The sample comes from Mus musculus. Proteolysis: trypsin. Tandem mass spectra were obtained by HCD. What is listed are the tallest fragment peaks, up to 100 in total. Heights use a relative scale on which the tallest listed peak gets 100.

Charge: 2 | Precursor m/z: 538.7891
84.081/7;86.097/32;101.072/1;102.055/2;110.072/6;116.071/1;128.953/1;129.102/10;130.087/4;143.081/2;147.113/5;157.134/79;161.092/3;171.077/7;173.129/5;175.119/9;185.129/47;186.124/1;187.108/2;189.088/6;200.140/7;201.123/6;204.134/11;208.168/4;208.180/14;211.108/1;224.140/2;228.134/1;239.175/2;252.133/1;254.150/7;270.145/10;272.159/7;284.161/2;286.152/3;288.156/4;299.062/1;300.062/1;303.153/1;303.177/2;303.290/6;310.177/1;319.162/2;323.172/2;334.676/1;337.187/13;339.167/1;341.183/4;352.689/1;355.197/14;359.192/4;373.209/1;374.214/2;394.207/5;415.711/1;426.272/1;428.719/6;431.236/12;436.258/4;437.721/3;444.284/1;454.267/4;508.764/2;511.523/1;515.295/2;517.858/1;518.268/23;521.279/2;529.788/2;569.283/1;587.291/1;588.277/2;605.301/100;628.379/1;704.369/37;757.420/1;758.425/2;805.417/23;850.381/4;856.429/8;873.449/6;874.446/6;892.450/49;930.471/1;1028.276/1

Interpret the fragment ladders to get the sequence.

For precursor m/z 538.7891 and charge 2+: neutral mass 1075.564 Da.

y ions: C-terminus first, starting mass water plus a proton (19.018):
y1 175.119: +156.101 = R
y2 303.177: +128.058 = Q
y3 374.214: +71.037 = A
y4 431.236: +57.022 = G
y5 518.268: +87.032 = S
y6 605.301: +87.033 = S
y7 704.369: +99.068 = V
y8 805.417: +101.048 = T
y9 892.450: +87.033 = S
MH+ - last y ion: 184.12 = a gap consistent with A + L/I

Reading from the N-terminal end, the b series starts at a proton (1.007):
b2 185.129: +184.122 = a gap consistent with A + L/I
b3 272.159: +87.030 = S
b4 373.209: +101.050 = T

Sequence with mass gaps: <gap 184.122>STVSSGAQR.

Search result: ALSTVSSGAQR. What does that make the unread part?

184.122: AL, 184.121 by calculation
The whole peptide comes to 1075.562 Da, against 1075.564 measured.

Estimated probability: 99%
Explained peaks:
175.119 → y1
303.177 → y2
374.214 → y3
431.236 → y4
518.268 → y5
605.301 → y6
303.153 → y6 2+
704.369 → y7
352.689 → y7 2+
805.417 → y8
892.450 → y9
185.129 → b2
272.159 → b3
373.209 → b4
286.152 → y2-NH3
587.291 → y6-H2O
588.277 → y6-NH3
394.207 → y8-H2O 2+
874.446 → y9-H2O
437.721 → y9-H2O 2+
254.150 → b3-H2O
355.197 → b4-H2O
454.267 → b5-H2O
157.134 → a2
529.788 → p-H2O 2+
161.092 → ST-CO internal
171.077 → ST-H2O internal
173.129 → LS-CO internal
187.108 → VS internal
189.088 → ST internal
201.123 → LS internal
270.145 → STV-H2O internal
288.156 → STV internal
86.097 → Imm-L/I
101.072 → Imm-Q